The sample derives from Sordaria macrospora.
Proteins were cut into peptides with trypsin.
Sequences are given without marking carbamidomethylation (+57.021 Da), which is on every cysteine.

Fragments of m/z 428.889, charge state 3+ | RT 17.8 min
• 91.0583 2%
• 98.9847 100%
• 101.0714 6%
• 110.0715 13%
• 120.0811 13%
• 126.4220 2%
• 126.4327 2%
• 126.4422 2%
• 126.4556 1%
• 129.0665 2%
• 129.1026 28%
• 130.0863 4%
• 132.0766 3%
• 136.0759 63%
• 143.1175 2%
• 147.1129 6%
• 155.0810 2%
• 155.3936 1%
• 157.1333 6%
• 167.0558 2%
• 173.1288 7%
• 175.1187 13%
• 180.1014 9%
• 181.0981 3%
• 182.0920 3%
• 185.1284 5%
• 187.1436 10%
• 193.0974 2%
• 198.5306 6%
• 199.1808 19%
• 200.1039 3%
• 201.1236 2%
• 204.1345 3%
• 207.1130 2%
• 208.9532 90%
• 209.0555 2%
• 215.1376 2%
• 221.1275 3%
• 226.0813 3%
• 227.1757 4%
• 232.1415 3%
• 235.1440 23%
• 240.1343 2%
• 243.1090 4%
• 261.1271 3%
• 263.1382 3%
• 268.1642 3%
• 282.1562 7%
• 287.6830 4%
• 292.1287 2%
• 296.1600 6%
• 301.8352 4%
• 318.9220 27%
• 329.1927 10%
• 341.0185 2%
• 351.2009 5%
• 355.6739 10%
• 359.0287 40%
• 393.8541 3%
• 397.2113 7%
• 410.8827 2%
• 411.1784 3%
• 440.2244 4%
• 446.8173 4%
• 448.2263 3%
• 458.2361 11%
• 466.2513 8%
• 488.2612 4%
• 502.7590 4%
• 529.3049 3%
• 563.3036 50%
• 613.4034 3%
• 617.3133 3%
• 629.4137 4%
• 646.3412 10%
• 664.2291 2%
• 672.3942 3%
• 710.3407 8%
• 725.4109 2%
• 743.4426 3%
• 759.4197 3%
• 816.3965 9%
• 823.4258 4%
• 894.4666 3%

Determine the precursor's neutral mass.
Applying (m/z − 1.00728) × 3 yields 1283.645 Da.

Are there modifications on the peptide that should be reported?
Yes, report oxidation on M6.

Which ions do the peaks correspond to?
175.12	y1 +R
232.14	y2 +G
466.25	y4 +PH
563.30	y5 +P
282.16	y5++
710.34	y6 +M(ox)
355.67	y6++
823.43	y7 +I
894.47	y8 +A
263.14	b2 +VY
646.34	y6-CH4SO
235.14	a2
101.07	Q immonium
110.07	H immonium
136.08	Y immonium

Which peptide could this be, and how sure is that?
{"VYQAIM(ox)PPHGR": "very high"}

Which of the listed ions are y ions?
y1, y2, y4, y5, y6, y7 and y8.